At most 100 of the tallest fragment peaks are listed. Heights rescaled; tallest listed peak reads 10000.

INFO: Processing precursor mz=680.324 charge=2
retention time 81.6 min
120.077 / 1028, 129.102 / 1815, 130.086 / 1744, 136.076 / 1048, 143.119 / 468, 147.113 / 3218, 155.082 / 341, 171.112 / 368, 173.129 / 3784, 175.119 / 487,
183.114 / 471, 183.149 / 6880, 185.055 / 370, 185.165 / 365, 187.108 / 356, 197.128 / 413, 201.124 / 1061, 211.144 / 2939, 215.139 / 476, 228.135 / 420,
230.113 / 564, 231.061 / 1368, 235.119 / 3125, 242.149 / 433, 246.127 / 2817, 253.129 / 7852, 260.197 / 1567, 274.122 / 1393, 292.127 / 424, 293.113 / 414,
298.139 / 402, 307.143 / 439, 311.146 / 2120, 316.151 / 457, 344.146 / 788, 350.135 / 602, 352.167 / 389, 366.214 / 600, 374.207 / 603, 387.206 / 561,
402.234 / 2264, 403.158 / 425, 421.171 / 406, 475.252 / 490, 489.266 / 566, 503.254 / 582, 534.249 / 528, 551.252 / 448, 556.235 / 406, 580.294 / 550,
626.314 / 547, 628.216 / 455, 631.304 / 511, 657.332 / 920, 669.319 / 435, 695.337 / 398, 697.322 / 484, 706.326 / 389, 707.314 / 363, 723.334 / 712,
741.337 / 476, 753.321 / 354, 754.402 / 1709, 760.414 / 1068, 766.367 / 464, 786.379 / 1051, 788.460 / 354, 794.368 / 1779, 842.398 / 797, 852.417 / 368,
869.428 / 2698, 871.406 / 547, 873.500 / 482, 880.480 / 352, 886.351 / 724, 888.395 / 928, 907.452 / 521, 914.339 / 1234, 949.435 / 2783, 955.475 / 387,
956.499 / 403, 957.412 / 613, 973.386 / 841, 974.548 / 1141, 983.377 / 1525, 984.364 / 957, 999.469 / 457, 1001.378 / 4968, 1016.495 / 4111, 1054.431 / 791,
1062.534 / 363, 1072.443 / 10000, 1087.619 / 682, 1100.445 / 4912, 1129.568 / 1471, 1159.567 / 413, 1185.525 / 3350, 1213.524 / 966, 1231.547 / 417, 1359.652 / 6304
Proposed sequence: DDLFDTNASVIK with a sodium ion in place of a proton (+21.982 Da) (unlocalised) (prob. 90%)
Precursor neutral mass: 1358.633 Da
Ions assigned: 120.08 imm(F), 129.10 y(1)-H2O+, 130.09 y(1)-NH3+, 147.11 y(1)+, 231.06 b(2)+, 260.20 y(2)+, 316.15 a(3)+, 344.15 b(3)+, 628.22 b(5)+, 852.42 y(8)-NH3+, 869.43 y(8)+, 886.35 a(8)+, 914.34 b(8)+, 973.39 a(9)+, 983.38 b(9)-H2O+, 984.36 b(9)-NH3+, 999.47 y(9)-NH3+, 1001.38 b(9)+, 1016.50 y(9)+, 1072.44 a(10)+, 1100.45 b(10)+, 1129.57 y(10)+, 1185.53 a(11)+, 1213.52 b(11)+

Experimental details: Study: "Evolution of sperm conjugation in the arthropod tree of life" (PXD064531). Conditions of this sample: organism: Cuerna striata; material: spermatostyles (pooled from several males); extract: SDS-PAGE gel slice, in-gel tryptic digest; fraction: gel slice 3. The digestion used trypsin. The experiment used Orbitrap Fusion Lumos as its mass spectrometer.